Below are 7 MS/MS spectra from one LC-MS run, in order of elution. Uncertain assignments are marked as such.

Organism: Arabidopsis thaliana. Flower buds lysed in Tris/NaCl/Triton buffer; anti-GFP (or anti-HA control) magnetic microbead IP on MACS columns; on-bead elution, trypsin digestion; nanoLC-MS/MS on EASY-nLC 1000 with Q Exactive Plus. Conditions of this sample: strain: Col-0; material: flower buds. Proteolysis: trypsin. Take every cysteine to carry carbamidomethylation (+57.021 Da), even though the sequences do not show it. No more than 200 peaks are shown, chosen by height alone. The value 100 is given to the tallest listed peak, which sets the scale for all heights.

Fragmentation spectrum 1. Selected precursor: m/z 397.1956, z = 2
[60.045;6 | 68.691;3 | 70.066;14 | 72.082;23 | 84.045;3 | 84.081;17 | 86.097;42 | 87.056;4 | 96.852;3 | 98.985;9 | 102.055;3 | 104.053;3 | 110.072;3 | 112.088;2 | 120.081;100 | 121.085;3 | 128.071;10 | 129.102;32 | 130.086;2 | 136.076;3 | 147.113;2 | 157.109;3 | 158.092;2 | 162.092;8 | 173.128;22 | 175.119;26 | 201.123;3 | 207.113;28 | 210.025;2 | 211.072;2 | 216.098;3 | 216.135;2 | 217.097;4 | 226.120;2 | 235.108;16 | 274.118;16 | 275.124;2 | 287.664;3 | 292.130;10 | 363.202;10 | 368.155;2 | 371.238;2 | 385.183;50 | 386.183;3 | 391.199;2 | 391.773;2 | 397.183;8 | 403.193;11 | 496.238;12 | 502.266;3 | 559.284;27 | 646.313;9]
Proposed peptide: FSGVP[Oxidation]DR (leaning, 75%)
Annotated peaks:
- immonium S, 60.045
- immonium P, 70.066
- immonium V, 72.082
- immonium R-NH3, 112.088
- immonium F, 120.081
- immonium F M+1, 121.085
- y1-H2O, 157.109
- y1-NH3, 158.092
- y1, 175.119
- a2, 207.113
- b2-H2O, 217.097
- b2, 235.108
- b3-H2O, 274.118
- b3-H2O M+1, 275.124
- b3, 292.130
- a4, 363.202
- y3-H2O, 385.183
- y3-H2O M+1, 386.183
- b4, 391.199
- y3, 403.193
- y4, 502.266
- y5, 559.284
- y6, 646.313

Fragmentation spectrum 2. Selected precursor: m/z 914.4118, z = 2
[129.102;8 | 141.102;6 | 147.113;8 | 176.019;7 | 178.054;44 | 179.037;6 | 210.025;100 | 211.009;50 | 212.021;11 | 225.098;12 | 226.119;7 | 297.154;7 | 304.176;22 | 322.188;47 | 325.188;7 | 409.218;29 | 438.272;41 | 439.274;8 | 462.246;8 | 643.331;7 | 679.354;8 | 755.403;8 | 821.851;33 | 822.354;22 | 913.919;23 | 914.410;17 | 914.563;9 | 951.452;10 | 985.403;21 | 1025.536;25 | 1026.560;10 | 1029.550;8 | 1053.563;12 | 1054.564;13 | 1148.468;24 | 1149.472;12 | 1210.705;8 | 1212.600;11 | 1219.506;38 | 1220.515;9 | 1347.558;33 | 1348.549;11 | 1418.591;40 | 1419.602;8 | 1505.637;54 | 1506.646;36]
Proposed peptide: AIHSAQAYSMNDEFSR at M+1 (confident, 99%)
Explained intensity: 50%
Cleavages seen: 8 of 15
Order not fixed by the main ion series: A1-I2, S9-E13, F14-R16
Annotated peaks:
- internal HS, 225.098
- b3-H2O, 304.176
- b3, 322.188
- b4, 409.218
- b5-H2O, 462.246
- b7, 679.354
- y14²⁺, 821.851
- y14²⁺ M+1, 822.354
- y8, 985.403
- y9, 1148.468
- y9 M+1, 1149.472
- y10, 1219.506
- y10 M+1, 1220.515
- y11, 1347.558
- y11 M+1, 1348.549
- b13, 1418.591
- b13 M+1, 1419.602
- y13, 1505.637
- y13 M+1, 1506.646

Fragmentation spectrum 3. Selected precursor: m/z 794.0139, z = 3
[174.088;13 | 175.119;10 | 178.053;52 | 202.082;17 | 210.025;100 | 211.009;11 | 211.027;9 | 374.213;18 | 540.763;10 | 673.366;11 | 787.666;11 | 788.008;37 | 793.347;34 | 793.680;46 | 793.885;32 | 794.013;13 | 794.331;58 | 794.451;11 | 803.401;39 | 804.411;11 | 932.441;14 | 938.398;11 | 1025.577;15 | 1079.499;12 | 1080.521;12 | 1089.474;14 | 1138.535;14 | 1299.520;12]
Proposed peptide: NSSSKEDESFGMFEGKEDAQR at M+2 (fairly confident, 90%)
Explained intensity: 45%
Cleavages seen: 6 of 20
Order not fixed by the main ion series: N1-S2, S3-M12, G15-D18, A19-Q20
Annotated peaks:
- a2, 174.088
- y1, 175.119
- b2, 202.082
- y3, 374.213
- p-NH3³⁺, 787.666
- p-NH3³⁺ M+1, 788.008
- p³⁺, 793.347
- p³⁺ M+1, 793.680
- p³⁺ M+2, 794.013
- y7, 803.401
- y7 M+1, 804.411
- y8, 932.441
- y9, 1079.499
- b12, 1299.520

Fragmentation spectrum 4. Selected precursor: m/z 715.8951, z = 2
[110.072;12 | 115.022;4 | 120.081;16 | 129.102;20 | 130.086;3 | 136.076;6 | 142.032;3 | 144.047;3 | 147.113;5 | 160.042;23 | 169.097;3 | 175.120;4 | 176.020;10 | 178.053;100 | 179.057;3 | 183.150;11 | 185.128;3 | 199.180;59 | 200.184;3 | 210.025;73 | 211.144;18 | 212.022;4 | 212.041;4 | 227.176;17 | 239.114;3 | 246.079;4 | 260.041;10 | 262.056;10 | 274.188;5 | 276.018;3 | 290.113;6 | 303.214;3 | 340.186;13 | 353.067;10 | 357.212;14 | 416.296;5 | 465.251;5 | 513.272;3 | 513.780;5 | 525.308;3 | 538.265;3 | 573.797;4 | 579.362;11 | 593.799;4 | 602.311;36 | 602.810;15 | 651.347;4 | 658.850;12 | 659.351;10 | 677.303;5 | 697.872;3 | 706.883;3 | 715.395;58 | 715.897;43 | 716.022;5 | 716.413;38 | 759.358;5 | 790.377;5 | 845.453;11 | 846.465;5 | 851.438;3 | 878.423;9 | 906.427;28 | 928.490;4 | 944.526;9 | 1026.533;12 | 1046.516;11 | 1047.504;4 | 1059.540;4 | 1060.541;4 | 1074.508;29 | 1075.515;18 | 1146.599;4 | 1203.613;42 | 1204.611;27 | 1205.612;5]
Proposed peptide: LIGSDVEHYIRK at M+1 (confident, 99%)
Explained intensity: 43%
Cleavages seen: 9 of 11
Order not fixed by the main ion series: S4-D5, E7-H8
Annotated peaks:
- immonium H, 110.072
- y1-H2O, 129.102
- y1-NH3, 130.086
- immonium Y, 136.076
- y1, 147.113
- a2, 199.180
- a2 M+1, 200.184
- b2, 227.176
- y2, 303.214
- y3, 416.296
- y9²⁺, 573.797
- y4, 579.362
- y10-NH3²⁺, 593.799
- y10²⁺, 602.311
- y10²⁺ M+1, 602.810
- y11²⁺, 658.850
- y11²⁺ M+1, 659.351
- p-NH3²⁺, 706.883
- p²⁺, 715.395
- p²⁺ M+1, 715.897
- y6, 845.453
- b8, 851.438
- y7, 944.526
- y9, 1146.599
- y10, 1203.613
- y10 M+1, 1204.611
- y10 M+2, 1205.612

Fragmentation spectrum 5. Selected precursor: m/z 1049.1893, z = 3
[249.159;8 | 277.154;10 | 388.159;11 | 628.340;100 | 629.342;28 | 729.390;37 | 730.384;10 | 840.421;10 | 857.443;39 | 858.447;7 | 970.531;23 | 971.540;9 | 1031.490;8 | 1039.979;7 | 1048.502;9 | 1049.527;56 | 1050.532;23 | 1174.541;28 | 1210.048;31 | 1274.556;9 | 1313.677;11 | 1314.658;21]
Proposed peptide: YLEQTSAKQPGSPETNVDDLLQTPPATSR at M+2 (tentative, 50%); YLEQTSAKQPGSPETN[Deamidated]VDDLLQTPPATSR at M+1 (doubtful, 5%)
Deamidation and a 13C precursor both add about 1 Da.
Annotated peaks (first sequence):
- a2, 249.159
- b2, 277.154
- y6, 628.340
- y6 M+1, 629.342
- y7, 729.390
- y8-NH3, 840.421
- y8, 857.443
- y8 M+1, 858.447
- y9, 970.531
- y9 M+1, 971.540
- y12, 1313.677

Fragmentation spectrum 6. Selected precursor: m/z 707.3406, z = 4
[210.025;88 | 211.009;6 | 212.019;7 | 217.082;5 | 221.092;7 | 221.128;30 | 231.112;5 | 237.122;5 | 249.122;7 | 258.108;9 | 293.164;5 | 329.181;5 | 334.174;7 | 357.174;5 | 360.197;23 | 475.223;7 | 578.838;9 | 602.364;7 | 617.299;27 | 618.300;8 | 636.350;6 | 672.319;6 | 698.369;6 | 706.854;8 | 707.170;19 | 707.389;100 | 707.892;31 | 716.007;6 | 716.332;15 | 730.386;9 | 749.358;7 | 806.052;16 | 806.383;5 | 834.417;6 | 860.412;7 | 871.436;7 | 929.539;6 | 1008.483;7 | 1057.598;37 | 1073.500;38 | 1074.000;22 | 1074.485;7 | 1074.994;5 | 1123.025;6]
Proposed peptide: FTYGLVMEEITTRDESSHIAAN[Deamidated]GQR (fairly confident, 90%)
Explained intensity: 32%
Cleavages seen: 8 of 24
Order not fixed by the main ion series: F1-T2, Y3-L5, E8-H18, G23-R25
Annotated peaks:
- a2, 221.128
- b2-H2O, 231.112
- b2, 249.122
- internal AAN[Deamidated], 258.108
- internal YGL, 334.174
- y3, 360.197
- y4, 475.223
- y6, 617.299
- y6 M+1, 618.300
- y18³⁺, 672.319
- y19³⁺, 716.007
- y7, 730.386
- y19²⁺, 1073.500
- y19²⁺ M+1, 1074.000
- y20²⁺, 1123.025

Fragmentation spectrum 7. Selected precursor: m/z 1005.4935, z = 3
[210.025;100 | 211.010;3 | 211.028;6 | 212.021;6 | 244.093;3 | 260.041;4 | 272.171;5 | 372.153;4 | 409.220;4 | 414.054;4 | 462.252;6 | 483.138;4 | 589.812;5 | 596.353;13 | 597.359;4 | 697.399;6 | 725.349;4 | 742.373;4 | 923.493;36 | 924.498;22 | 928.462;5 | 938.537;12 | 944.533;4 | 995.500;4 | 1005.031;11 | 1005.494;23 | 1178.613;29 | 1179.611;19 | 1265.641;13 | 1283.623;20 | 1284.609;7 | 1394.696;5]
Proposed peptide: NAGESVAITTFGQVDQESPGTPETPNLPR at M+2 (fairly confident, 90%)
Explained intensity: 45%
Cleavages seen: 9 of 28
Order not fixed by the main ion series: N1-E4, S5-I8, T9-Q16, P19-T21, P22-E23, P25-L27, P28-R29
Annotated peaks:
- internal DQ, 244.093
- y2, 272.171
- b4, 372.153
- y8²⁺, 462.252
- y11²⁺, 589.812
- y5, 596.353
- y5 M+1, 597.359
- y6, 697.399
- b8-NH3, 725.349
- b8, 742.373
- y8, 923.493
- y8 M+1, 924.498
- y11, 1178.613
- y11 M+1, 1179.611
- y12, 1265.641
- y13, 1394.696